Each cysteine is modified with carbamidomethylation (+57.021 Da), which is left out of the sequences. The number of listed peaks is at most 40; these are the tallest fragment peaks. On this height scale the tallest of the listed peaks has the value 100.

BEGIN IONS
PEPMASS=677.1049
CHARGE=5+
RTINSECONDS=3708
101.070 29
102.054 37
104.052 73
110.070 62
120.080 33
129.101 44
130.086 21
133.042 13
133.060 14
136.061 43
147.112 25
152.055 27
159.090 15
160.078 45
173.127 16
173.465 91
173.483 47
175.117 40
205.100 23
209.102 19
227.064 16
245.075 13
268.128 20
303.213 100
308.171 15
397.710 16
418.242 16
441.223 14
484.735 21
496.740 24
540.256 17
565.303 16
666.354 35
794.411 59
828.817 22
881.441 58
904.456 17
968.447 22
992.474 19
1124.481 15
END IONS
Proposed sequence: MTVAHMWFDNQIHEADTTEDQSGATFDKR (fairly high)
Modifications: none
Mass error: +1.6 ppm
Backbone bonds with an ion: 8 of 28
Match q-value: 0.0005
Source protein: Sodium/potassium-transporting ATPase subunit alpha-2 (ATP1A2, P50993)
Location: 384-412
Precursor neutral mass: 3380.488 Da
Assignments:
| m/z | ion |
|---|---|
| 101.070 | imm(Q) |
| 102.054 | imm(E) |
| 104.052 | imm(M) |
| 110.070 | imm(H) |
| 120.080 | imm(F) |
| 159.090 | imm(W) |
| 175.117 | y1+ |
| 205.100 | a2+ |
| 209.102 | int. AH |
| 227.064 | int. ED-H2O |
| 245.075 | int. ED |
| 303.213 | y2+ |
| 308.171 | int. VAH |
| 397.710 | y7++ |
| 418.242 | y3+ |
| 441.223 | y8++ |
| 496.740 | y9-NH3++ |
| 540.256 | b5+ |
| 565.303 | y4+ |
| 666.354 | y5+ |
| 794.411 | y7+ |
| 881.441 | y8+ |
| 992.474 | y9-NH3+ |

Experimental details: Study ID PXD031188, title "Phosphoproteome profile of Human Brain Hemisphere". The analysed material came from Homo sapiens. Sample details: material: brain, frontal cortex; hemisphere: right; extract: TiO2 phosphopeptide enrichment. Protease: trypsin. The instrument in this experiment was Orbitrap Fusion; ions were fragmented by HCD.